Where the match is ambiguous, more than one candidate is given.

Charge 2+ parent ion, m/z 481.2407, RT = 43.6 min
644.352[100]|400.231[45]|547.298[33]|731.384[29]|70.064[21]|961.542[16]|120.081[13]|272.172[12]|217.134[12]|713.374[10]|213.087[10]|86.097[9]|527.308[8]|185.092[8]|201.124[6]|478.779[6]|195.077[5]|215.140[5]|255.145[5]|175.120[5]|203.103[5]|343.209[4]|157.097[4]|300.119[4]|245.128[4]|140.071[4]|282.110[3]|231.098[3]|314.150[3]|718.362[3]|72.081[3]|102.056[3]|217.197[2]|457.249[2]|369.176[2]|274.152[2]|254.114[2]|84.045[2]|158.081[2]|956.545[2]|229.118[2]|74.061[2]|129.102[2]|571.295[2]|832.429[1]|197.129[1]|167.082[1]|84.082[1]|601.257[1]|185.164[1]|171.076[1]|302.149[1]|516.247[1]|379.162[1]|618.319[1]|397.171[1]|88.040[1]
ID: ETSPFGAPR
Probability: 99%
Modifications: none
Molecular formula: C42H64N12O14
Theoretical neutral mass: 960.4665 Da
Error: +0.4 ppm
Bond coverage: 8 of 8
From protein: NBPF family member NBPF3 (NBPF3, Q9H094)
Position in protein: 20-28
Taxon: Homo sapiens
Residues whose order the peaks leave open: none
Assignments:
644.352[100] <y(6)+>|400.231[45] <y(4)+>|547.298[33] <y(5)+>|731.384[29] <y(7)+>|70.064[21] <imm. P>|961.542[16] <?>|120.081[13] <imm. F>|272.172[12] <y(2)+>|217.134[12] <int. PF-CO>|713.374[10] <y(7)-H2O+>|213.087[10] <b(2)-H2O+>|86.097[9] <?>|527.308[8] <?>|185.092[8] <int. SP>|201.124[6] <?>|478.779[6] <?>|195.077[5] <?>|215.140[5] <?>|255.145[5] <y(2)-NH3+>|175.120[5] <y(1)+>|203.103[5] <a(2)+>|343.209[4] <y(3)+>|157.097[4] <int. SP-CO>|300.119[4] <b(3)-H2O+>|245.128[4] <int. PF>|140.071[4] <?>|282.110[3] <?>|231.098[3] <b(2)+>|314.150[3] <?>|718.362[3] <?>|72.081[3] <?>|102.056[3] <a(1)+>|217.197[2] <?>|457.249[2] <?>|369.176[2] <?>|274.152[2] <y(5)++>|254.114[2] <?>|84.045[2] <imm. E-H2O>|158.081[2] <?>|956.545[2] <?>|229.118[2] <?>|74.061[2] <imm. T>|129.102[2] <?>|571.295[2] <?>|832.429[1] <y(8)+>|197.129[1] <?>|167.082[1] <int. SP-H2O>|84.082[1] <?>|601.257[1] <b(6)-H2O+>|185.164[1] <?>|171.076[1] <?>|302.149[1] <int. PFG>|516.247[1] <?>|379.162[1] <?>|618.319[1] <?>|397.171[1] <b(4)-H2O+>|88.040[1] <?>

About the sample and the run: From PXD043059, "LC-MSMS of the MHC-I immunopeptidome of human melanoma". The sample is from Homo sapiens. Experimental condition: extract: MHC class I immunoprecipitated peptides. The spectra come from peptides that were not subjected to protease digestion. The instrument was orbitrap.